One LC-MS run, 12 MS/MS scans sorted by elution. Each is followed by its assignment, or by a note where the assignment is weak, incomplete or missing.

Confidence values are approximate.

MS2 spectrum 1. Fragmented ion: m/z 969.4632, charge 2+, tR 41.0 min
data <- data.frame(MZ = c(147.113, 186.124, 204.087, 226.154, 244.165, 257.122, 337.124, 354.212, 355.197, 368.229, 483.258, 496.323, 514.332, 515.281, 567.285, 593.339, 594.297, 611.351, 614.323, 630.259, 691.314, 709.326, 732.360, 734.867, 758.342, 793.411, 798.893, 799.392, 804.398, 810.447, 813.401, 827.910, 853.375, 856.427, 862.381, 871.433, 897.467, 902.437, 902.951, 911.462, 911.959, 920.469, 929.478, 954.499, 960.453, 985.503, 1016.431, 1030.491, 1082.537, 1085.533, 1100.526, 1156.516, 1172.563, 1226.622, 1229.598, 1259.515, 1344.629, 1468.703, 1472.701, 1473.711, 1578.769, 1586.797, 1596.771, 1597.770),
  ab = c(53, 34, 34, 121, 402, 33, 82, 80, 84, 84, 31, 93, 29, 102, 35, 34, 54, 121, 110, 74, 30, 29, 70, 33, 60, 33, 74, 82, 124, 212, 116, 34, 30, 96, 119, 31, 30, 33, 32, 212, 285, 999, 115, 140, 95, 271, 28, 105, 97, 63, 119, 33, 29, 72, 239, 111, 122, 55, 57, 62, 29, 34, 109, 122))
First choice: KGS[Phospho]LKN[Deamidated]GSMGSPVNQQPK, 90%
Modifications: phosphorylation on S3 and deamidation on N6
Molecular formula: C77H133N24O30PS
Backbone bonds with an ion: 13 of 17
Interpreted peaks: 920.469 is p-H3PO4²⁺, 244.165 is y2, 1229.598 is y12, 810.447 is y7, 954.499 is y9, 1344.629 is y13, 1597.770 is b16-H3PO4 isotope, 226.154 is y2-H2O, 611.351 is b6-H3PO4, 614.323 is y5, 1596.771 is b16-H3PO4, 1030.491 is b11-H3PO4, 856.427 is y17-H3PO4²⁺, 960.453 is p-H2O²⁺, 496.323 is b5-H3PO4, 355.197 is y3-NH3, 368.229 is b4-H3PO4, 799.392 is b16-H3PO4²⁺ isotope, 354.212 is y3-H2O, 798.893 is b16-H3PO4²⁺, 1226.622 is b13-H3PO4, 1085.533 is y10, 1473.711 is y14 isotope, 1472.701 is y14, 1468.703 is b15-H3PO4, 594.297 is b5, 147.113 is y1, 567.285 is int(PVNQQ), 827.910 is y16-H3PO4²⁺, 186.124 is b2, 734.867 is b15-H3PO4²⁺, 793.411 is y15²⁺, 257.122 is int(QQ), 483.258 is y4-NH3, 691.314 is b6-H2O, 897.467 is y8, 853.375 is b8, 709.326 is b6, 1172.563 is y11

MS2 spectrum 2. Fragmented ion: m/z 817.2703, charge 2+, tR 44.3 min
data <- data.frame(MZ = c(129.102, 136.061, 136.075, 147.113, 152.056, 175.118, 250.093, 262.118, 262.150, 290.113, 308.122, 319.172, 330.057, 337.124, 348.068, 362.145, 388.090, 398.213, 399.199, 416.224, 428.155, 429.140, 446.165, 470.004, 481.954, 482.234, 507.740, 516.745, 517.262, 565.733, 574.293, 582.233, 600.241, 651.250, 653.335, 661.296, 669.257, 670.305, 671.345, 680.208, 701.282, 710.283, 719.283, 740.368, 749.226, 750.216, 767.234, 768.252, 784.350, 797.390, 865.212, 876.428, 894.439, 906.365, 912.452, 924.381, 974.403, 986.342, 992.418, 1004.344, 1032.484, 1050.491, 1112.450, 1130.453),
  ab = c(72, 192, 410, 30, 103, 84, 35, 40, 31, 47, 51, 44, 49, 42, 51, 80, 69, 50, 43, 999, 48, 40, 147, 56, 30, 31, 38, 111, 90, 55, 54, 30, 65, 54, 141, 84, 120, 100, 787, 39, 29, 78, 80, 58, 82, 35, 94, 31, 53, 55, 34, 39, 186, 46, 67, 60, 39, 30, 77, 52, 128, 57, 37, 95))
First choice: SGYS[Phospho]S[Phospho]PGS[Phospho]PGTPGSR, 65% or S[Phospho]GYSS[Phospho]PGS[Phospho]PGTPGSR, 20% or S[Phospho]GYS[Phospho]SPGS[Phospho]PGTPGSR, 10%
The doubt is over which residue is modified.
Interpreted peaks (best match): 416.224 is y4, 671.345 is y7, 136.075 is imm Y, 894.439 is y10-H3PO4, 653.335 is y7-H2O, 175.118 is y1, 992.418 is y10, 388.090 is int(GYS[Phospho]), 740.368 is y8-H3PO4, 797.390 is y9-H3PO4, 574.293 is y6, 308.122 is b3, 398.213 is y4-H2O, 290.113 is b3-H2O, 319.172 is y3, 399.199 is y4-NH3, 974.403 is y10-H2O, 865.212 is b8-H3PO4, 262.150 is y2

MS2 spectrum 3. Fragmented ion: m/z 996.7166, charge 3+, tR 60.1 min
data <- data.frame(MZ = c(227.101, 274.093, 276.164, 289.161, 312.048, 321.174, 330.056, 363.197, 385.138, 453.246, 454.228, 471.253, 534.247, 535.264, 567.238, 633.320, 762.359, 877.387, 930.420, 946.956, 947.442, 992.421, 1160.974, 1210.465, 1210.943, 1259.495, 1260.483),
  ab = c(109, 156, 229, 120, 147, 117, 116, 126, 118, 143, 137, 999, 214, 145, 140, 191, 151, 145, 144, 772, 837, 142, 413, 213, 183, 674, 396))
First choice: VEKNPDADS[Phospho]DFDAKS[Phospho]SEDDEVEETR at M+1, 35% or VEKNPDADSDFDAKS[Phospho]S[Phospho]EDDEVEETR at M+1, 30% or VEKNPDADS[Phospho]DFDAKSS[Phospho]EDDEVEETR at M+1, 25%
The doubt is over which residue is modified.
Protein: Nuclear speckle splicing regulatory protein 1 (NSRP1, A0A5F7ZR37)
Interpreted peaks (best match): 471.253 is b4, 276.164 is y2, 534.247 is y4, 633.320 is y5, 762.359 is y6, 877.387 is y7, 453.246 is b4-H2O, 992.421 is y8, 454.228 is b4-NH3

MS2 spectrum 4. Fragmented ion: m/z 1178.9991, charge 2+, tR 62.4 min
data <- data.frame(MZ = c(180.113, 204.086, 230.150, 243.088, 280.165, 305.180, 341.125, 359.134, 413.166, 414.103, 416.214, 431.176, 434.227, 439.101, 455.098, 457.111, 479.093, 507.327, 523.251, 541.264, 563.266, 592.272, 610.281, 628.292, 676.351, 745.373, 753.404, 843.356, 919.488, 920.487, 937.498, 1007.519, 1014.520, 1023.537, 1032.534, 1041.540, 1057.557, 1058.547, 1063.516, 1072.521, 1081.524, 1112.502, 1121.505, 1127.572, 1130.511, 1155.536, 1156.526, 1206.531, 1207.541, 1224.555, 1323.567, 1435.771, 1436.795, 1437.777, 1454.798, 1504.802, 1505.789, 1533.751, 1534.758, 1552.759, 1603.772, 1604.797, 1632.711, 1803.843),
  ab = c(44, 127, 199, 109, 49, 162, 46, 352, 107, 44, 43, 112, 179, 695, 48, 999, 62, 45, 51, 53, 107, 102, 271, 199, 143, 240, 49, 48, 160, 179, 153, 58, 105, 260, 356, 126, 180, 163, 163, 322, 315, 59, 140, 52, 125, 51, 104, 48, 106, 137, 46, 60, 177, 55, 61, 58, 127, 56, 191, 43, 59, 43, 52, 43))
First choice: EAETKS[Phospho]PLVS[Phospho]PSKS[Phospho]LEEGTK, 80%
Interpreted peaks: 745.373 is y7-H3PO4, 230.150 is y2-H2O, 628.292 is b6-H3PO4, 1057.557 is y10-H3PO4, 434.227 is y4, 305.180 is y3, 937.498 is b9-H3PO4, 676.351 is y6, 1224.555 is y11-H3PO4, 431.176 is b4, 563.266 is y5, 413.166 is b4-H2O, 1533.751 is y14-H3PO4, 541.264 is b5-H2O, 1155.536 is y10, 843.356 is y7, 416.214 is y4-H2O

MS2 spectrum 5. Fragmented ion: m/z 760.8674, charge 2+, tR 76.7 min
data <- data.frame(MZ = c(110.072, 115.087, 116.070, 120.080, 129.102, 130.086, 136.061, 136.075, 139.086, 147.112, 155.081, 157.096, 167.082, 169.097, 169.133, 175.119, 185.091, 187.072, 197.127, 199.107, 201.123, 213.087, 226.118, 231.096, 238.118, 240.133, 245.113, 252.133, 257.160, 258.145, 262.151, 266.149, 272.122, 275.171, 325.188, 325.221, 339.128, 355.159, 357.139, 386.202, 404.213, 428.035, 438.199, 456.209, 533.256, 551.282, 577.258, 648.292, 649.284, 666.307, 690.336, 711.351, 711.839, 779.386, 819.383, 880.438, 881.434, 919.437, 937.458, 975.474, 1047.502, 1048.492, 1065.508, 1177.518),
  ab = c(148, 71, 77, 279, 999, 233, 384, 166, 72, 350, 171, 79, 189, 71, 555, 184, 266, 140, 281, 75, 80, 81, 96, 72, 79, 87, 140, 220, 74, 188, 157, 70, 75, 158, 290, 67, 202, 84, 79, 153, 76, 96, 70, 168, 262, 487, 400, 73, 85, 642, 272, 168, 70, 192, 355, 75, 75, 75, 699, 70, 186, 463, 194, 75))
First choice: GDSPVQGTIN[Deamidated]FEQK, 98%
Modifications: deamidation on N10
Molecular formula: C65H101N17O25
Backbone bonds with an ion: 10 of 13
Protein: Superoxide dismutase [Cu-Zn] (SOD1, Q8HXQ0)
Interpreted peaks: 129.102 is y1-H2O, 937.458 is y8, 666.307 is y5, 169.133 is int(PV-CO), 551.282 is y4, 1048.492 is y9-NH3, 147.112 is y1, 325.188 is int(PVQ), 197.127 is int(PV), 120.080 is imm F, 185.091 is int(SP), 533.256 is y9²⁺, 130.086 is y1-NH3, 339.128 is b4-H2O, 1065.508 is y9, 779.386 is y6, 167.082 is int(SP-H2O), 258.145 is y2-NH3, 1047.502 is y9-H2O, 456.209 is b5, 275.171 is y2, 386.202 is y3-H2O, 649.284 is y5-NH3, 357.139 is b4, 157.096 is int(SP-CO), 404.213 is y3, 881.434 is y7 isotope, 880.438 is y7, 257.160 is y2-H2O, 648.292 is y5-H2O, 438.199 is b5-H2O

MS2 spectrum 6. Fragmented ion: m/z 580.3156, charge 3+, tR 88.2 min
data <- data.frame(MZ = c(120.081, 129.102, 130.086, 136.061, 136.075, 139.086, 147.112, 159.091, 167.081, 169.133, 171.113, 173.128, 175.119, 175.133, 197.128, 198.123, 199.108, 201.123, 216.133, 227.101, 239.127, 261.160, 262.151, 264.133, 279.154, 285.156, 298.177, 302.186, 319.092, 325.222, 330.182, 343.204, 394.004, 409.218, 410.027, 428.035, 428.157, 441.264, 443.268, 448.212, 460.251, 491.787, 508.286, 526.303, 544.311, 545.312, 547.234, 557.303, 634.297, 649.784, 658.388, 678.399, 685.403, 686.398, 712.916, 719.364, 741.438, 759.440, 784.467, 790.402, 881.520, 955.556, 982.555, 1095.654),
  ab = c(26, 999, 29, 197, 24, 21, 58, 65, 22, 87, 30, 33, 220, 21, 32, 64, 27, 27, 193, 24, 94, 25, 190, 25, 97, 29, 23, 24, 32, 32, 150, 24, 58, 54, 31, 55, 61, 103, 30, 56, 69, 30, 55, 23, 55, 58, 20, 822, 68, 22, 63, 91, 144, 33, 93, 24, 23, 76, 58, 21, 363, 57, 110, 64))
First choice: SKS[Phospho]FLITPVKPAVDR at M+1, 98%
Modifications: phosphorylation on S3
Molecular formula: C76H129N20O24P
Backbone bonds with an ion: 10 of 14
Protein: CRACD like (CRACDL, A0A1D5Q703)
Interpreted peaks: 557.303 is y5, 881.520 is y8, 175.119 is y1, 216.133 is b2, 685.403 is y6, 982.555 is y9, 441.264 is y8²⁺, 279.154 is y5²⁺, 712.916 is y13-H3PO4²⁺, 678.399 is y12²⁺, 169.133 is int(PV-CO), 759.440 is b7-H3PO4, 460.251 is y4, 1095.654 is y10, 198.123 is b2-H2O, 658.388 is b6-H3PO4, 428.157 is int(S[Phospho]FL), 545.312 is b5-H3PO4, 784.467 is y7, 955.556 is b9-H3PO4, 325.222 is int(PVK), 197.128 is int(PV), 491.787 is y9²⁺, 171.113 is int(AV), 285.156 is b3-H3PO4, 199.108 is b2-NH3, 120.081 is imm F, 261.160 is int(FL), 343.204 is y6²⁺, 298.177 is int(TPV)

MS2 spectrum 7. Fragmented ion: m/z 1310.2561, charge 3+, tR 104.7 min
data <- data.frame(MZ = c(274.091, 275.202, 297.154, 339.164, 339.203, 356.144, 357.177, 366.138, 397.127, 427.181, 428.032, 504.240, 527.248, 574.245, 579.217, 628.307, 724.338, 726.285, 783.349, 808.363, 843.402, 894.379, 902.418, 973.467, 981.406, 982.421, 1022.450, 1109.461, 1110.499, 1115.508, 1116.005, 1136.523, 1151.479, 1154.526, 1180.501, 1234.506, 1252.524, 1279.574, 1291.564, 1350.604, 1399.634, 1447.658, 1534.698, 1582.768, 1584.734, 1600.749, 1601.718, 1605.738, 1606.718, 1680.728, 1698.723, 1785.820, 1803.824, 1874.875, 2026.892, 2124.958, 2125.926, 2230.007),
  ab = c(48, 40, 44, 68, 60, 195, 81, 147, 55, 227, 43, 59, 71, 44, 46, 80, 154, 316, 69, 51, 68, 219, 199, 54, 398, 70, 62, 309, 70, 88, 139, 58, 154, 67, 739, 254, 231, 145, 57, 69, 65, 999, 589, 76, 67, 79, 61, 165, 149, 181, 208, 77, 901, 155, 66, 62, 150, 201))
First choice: KGS[Phospho]PEFPAQETPTTFPEEAPTASPAVAQSSSSEEEAR at M+1, 99%
Modifications: phosphorylation on S3
Molecular formula: C164H252N43O67P
Backbone bonds with an ion: 18 of 36
Interpreted peaks: 1447.658 is y14, 1803.824 is y18, 1180.501 is y11, 1534.698 is y15, 981.406 is y9, 726.285 is b6, 1109.461 is y10, 1234.506 is b11-H2O, 1252.524 is b11, 427.181 is int(PEEA), 894.379 is b8, 1698.723 is b15, 2230.007 is y22, 902.418 is y18²⁺, 356.144 is int(PEE), 1680.728 is b15-H2O, 1605.738 is y16, 1874.875 is y19, 1151.479 is b10, 724.338 is y14²⁺, 1279.574 is y12, 1116.005 is y22²⁺ isotope, 1115.508 is y22²⁺, 357.177 is int(PTAS), 628.307 is b6-H3PO4, 1600.749 is b15-H3PO4, 1785.820 is y18-H2O, 527.248 is b10-H3PO4²⁺, 1350.604 is y13, 1154.526 is b11-H3PO4, 2124.958 is b19, 1022.450 is b9, 1601.718 is y31²⁺, 339.203 is int(PAVA), 504.240 is y4, 579.217 is b5, 297.154 is int(PAQ)

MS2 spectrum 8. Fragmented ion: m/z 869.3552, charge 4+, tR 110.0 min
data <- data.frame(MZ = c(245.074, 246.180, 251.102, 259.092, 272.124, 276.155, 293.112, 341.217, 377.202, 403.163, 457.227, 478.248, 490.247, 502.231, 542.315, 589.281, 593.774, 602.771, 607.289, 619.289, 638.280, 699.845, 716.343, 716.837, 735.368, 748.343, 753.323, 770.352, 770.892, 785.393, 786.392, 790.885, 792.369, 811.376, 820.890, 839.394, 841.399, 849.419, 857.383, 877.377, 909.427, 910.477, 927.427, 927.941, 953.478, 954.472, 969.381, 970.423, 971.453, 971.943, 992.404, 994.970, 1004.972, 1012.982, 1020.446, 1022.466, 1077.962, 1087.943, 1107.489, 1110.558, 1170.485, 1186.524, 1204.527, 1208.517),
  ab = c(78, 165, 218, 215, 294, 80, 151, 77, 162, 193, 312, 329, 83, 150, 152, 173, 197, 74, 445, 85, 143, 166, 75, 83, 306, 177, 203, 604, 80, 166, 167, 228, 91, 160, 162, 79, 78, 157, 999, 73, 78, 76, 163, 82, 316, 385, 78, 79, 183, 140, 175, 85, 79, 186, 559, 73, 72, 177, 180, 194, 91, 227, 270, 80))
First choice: LLDDISNGYDDS[Phospho]EDGGHTLGDPSYSYETTEK at M+1, 35% or LLDDIS[Phospho]N[Deamidated]GYDDSEDGGHTLGDPSYSYETTEK, 25% or LLDDISNGYDDSEDGGHT[Phospho]LGDPSYSYETTEK at M+1, 25%
Interpreted peaks (best match): 857.383 is y7, 770.352 is y6, 1020.446 is y8, 607.289 is y5, 478.248 is y4, 457.227 is b4, 1204.527 is y10, 1186.524 is y10-H2O, 251.102 is int(SY), 753.323 is y6-NH3, 1107.489 is y9, 589.281 is y5-H2O, 377.202 is y3, 811.376 is b8-NH3, 293.112 is int(YE), 276.155 is y2, 245.074 is int(ED), 602.771 is y10²⁺, 1077.962 is y20-H3PO4²⁺

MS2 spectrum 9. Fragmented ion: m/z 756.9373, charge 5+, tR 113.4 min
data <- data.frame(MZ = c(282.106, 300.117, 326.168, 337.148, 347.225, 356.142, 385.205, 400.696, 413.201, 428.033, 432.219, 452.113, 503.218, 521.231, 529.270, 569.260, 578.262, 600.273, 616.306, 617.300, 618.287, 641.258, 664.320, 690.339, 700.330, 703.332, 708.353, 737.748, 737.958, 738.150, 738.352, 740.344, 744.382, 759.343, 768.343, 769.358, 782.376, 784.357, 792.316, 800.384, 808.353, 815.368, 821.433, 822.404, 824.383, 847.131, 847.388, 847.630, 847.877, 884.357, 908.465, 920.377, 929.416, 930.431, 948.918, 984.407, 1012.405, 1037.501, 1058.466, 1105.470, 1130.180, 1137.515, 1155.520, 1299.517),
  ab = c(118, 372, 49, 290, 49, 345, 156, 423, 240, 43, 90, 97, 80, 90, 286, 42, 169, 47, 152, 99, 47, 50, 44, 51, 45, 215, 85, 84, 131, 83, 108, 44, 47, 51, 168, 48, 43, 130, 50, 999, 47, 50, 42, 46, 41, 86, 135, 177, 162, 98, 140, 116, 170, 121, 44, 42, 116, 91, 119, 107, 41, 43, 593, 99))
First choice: EPQPS[Phospho]PPAQETGYSTLAQSYPSDLPEEPSSPQER at M+1, 80%
Interpreted peaks: 800.384 is y7, 1155.520 is y10, 400.696 is y7²⁺, 300.117 is int(PSD), 356.142 is int(PEE), 337.148 is b3-H2O, 529.270 is y4, 413.201 is int(PSDL), 703.332 is y6, 929.416 is y8, 578.262 is y10²⁺, 616.306 is y5, 784.357 is y14²⁺, 1058.466 is y9, 282.106 is int(PSD-H2O), 1012.405 is b9, 1299.517 is b12, 884.357 is b8, 432.219 is y3, 521.231 is b5-H3PO4, 326.168 is int(DLP), 618.287 is b6-H3PO4, 1137.515 is y10-H2O, 782.376 is y7-H2O, 569.260 is y10-H2O²⁺, 984.407 is a9

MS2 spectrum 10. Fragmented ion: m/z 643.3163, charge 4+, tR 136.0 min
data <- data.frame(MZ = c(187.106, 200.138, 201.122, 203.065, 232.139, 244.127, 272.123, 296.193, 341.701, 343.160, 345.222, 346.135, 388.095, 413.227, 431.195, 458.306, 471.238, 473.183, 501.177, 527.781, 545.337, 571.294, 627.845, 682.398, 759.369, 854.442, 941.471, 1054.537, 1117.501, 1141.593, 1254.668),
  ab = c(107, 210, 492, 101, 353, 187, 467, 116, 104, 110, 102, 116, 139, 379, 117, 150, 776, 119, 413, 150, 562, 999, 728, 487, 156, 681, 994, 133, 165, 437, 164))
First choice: DGVAKVS[Phospho]FEDSVISLSGDHSIIGR at M+2, 85% or DGVAKVSFEDS[Phospho]VISLSGDHSIIGR at M+2, 10%
The doubt is over which residue is modified.
Modifications: phosphorylation on S7
Molecular formula: C107H175N30O41P
Backbone bonds with an ion: 12 of 23
Interpreted peaks (best match): 571.294 is y11²⁺, 941.471 is y9, 471.238 is y9²⁺, 627.845 is y12²⁺, 854.442 is y8, 545.337 is y5, 201.122 is int(IS), 682.398 is y6, 272.123 is b3, 1141.593 is y11, 232.139 is y2, 200.138 is int(AK), 244.127 is a3, 1117.501 is b11-H3PO4, 1254.668 is y12, 458.306 is y4, 527.781 is y10²⁺, 343.160 is b4, 187.106 is int(SV), 341.701 is y6²⁺, 345.222 is y3, 203.065 is int(DS)

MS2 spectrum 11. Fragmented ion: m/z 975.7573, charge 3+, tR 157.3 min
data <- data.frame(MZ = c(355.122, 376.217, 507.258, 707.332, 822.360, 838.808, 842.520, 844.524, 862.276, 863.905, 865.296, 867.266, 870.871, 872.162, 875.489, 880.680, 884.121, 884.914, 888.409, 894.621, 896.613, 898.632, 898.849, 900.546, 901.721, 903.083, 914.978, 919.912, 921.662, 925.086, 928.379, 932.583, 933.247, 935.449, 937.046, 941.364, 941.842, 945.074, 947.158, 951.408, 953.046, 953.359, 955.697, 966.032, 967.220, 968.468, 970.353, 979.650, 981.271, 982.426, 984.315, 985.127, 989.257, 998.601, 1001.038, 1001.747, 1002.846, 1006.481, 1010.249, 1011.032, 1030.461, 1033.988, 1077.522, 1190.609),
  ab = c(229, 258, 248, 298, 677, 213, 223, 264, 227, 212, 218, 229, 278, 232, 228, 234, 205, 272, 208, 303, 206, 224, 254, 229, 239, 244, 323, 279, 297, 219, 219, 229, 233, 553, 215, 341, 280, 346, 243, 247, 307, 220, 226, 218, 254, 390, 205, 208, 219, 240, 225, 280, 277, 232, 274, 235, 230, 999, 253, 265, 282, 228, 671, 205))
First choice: SEPSS[Phospho]PDHGSSTIEQDLAALDAEMTQK at M+1, 40% or S[Phospho]EPSSPDHGSSTIEQDLAALDAEMTQK at M+1, 15% or SEPS[Phospho]SPDHGSSTIEQDLAALDAEMTQK at M+1, 10% or SEPSSPDHGS[Phospho]STIEQDLAALDAEMTQK at M+1, 10%
The doubt is over which residue is modified.
Interpreted peaks (best match): 1006.481 is y9, 822.360 is y7, 1077.522 is y10, 935.449 is y8, 707.332 is y6, 376.217 is y3, 507.258 is y4, 1190.609 is y11

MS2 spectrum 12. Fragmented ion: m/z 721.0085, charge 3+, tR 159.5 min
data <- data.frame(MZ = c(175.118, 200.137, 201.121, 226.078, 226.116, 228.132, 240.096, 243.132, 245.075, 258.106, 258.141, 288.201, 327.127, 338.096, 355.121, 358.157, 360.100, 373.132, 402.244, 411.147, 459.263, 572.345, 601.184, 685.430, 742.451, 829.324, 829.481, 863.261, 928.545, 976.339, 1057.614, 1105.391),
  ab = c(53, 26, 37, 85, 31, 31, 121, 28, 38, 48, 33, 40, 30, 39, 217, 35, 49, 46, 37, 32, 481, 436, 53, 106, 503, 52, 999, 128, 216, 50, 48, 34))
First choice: ENEMDEN[Deamidated]LEQVSGIIGNLR, 95%
Modifications: deamidation on N7
Molecular formula: C88H145N25O36S
Backbone bonds with an ion: 13 of 18
Interpreted peaks: 829.481 is y8, 742.451 is y7, 459.263 is y4, 572.345 is y5, 355.121 is b3-H2O, 928.545 is y9, 863.261 is b7, 240.096 is int(EQ-H2O), 685.430 is y6, 226.078 is b2-H2O, 601.184 is b5-H2O, 175.118 is y1, 976.339 is b8, 360.100 is int(DEN[Deamidated]), 258.106 is int(EQ), 373.132 is b3, 288.201 is y2, 245.075 is int(DE), 402.244 is y3, 358.157 is int(EN[Deamidated]L), 1105.391 is b9, 258.141 is int(SGI), 228.132 is int(QV), 243.132 is int(LE), 200.137 is int(QV-CO)

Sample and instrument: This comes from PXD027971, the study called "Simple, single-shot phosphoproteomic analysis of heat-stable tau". The study's record names Macaca mulatta and Rattus norvegicus. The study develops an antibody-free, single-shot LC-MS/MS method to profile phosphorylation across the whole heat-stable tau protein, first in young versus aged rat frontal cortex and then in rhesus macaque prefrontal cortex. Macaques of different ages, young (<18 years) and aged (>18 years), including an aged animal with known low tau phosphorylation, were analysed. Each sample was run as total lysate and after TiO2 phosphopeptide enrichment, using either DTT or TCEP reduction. Heat-stable (boiled, high salt, beta-mercaptoethanol) brain lysate; DTT or TCEP reduction, iodoacetamide alkylation, trypsin digestion, C18 desalting; total or TiO2-enriched phosphopeptides; nanoAcquity C18 140 min gradient, Q Exactive Plus, top-20 DDA HCD. Sample details: material: dorsolateral prefrontal cortex; time: 7 years of age; age group: young; extract: heat-stable fraction, TiO2 phosphopeptide enrichment. The digesting enzyme was trypsin.